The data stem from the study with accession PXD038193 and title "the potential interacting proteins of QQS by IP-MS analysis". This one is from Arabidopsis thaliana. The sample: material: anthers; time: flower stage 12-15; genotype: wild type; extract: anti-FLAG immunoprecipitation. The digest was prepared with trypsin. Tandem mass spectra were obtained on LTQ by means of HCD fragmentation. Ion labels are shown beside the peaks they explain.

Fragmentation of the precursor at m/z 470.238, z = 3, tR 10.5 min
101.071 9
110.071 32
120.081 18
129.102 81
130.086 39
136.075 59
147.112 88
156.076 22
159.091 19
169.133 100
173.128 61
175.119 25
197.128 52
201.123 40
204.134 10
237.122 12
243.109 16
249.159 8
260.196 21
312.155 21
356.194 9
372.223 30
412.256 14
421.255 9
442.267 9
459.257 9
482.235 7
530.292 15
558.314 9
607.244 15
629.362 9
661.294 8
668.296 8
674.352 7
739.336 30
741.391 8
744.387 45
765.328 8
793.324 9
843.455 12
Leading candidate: unidentified
Precursor neutral mass: 1407.692 Da